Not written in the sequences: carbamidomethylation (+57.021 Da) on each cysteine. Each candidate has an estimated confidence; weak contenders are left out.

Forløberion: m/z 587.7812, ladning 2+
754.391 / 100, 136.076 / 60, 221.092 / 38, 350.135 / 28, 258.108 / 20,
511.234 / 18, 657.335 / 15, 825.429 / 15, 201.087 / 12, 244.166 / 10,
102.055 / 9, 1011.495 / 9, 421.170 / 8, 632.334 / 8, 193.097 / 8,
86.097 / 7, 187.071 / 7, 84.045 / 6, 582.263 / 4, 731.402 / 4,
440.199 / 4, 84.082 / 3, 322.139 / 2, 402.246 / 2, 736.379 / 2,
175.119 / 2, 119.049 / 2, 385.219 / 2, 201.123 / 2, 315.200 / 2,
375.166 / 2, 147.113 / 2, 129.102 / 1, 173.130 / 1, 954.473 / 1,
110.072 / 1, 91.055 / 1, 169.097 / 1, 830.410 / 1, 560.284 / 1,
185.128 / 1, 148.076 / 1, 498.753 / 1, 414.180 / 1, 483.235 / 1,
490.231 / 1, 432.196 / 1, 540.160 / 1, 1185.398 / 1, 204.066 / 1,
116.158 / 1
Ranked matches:
* YGEAPPNMAPK (0.99)
Precursor mass error: -0.8 ppm
Explained intensity: 88%
Bond coverage: 9 of 10
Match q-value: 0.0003
Protein: Cysteine and glycine-rich protein (muscle Lim 1.2, I2G9D7)
Protein positions: 88-98
Protein's organism: Nematostella vectensis
Residues the ladder does not order: N7-M8
Annotation: [(147.113, "y1"), (244.166, "y2"), (315.200, "y3"), (560.284, "y5"), (657.335, "y6"), (754.391, "y7"), (825.429, "y8"), (954.473, "y9"), (1011.495, "y10"), (221.092, "b2"), (350.135, "b3"), (421.170, "b4"), (129.102, "y1-18"), (193.097, "a2"), (322.139, "a3"), (169.097, "int. AP"), (187.071, "int. GE"), (201.087, "int. EA"), (258.108, "int. GEA"), (414.180, "int. PNMA"), (440.199, "int. PPNM"), (511.234, "int. PPNMA"), (84.045, "immonium E-18"), (84.082, "immonium K-17"), (102.055, "immonium E"), (136.076, "immonium Y")]

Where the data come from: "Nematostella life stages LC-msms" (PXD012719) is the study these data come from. Sample species: Nematostella vectensis. Proteolysis: trypsin. Instrument = Q Exactive. Fragment peaks have been charge-reduced to 1+ wherever their charge could be determined.